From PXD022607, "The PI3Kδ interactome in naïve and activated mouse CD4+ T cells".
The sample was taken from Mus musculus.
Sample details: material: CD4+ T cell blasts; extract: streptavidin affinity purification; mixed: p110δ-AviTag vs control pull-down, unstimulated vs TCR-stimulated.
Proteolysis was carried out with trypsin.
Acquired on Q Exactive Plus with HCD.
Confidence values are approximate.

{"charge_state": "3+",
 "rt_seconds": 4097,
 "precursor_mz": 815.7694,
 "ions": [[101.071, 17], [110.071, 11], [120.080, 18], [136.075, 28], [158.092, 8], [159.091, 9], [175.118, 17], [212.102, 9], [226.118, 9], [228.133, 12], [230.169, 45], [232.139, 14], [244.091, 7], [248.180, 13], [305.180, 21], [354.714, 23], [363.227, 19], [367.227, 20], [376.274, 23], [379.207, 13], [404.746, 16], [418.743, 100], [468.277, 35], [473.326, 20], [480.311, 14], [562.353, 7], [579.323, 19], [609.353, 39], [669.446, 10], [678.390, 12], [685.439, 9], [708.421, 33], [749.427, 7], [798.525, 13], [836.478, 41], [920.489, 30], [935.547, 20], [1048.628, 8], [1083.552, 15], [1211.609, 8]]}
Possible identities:
1. (tmt)-HLEVQVLADQYGNAVSLFGR, probability 0.99
Modifications: a TMT 6/10/11-plex tag on the N-terminus
Formula: C107[13C]4H174N29[15N]O32
Explained intensity: 80%
Taxon: Mus musculus
Order not shown by the fragments: A8-D9, G12-N13, S16-L17
Annotated peaks: 418.74 [b5++]; 230.17 [intact tag]; 836.48 [b5]; 609.35 [b3]; 468.28 [b6++]; 708.42 [b4]; 920.49 [y9]; 136.08 [imm. Y]; 354.71 [b4++]; 305.18 [b3++]; 367.23 [b1]; 935.55 [b6]; 579.32 [y5]; 120.08 [imm. F]; 101.07 [imm. Q]; 175.12 [y1]; 1083.55 [y10]; 232.14 [y2]; 480.31 [b2]; 379.21 [y3]; 678.39 [y6]; 228.13 [internal VQ]; 110.07 [imm. H]; 1048.63 [b7]; 158.09 [y1-NH3]; 1211.61 [y11]; 244.09 [internal DQ]; 749.43 [y7]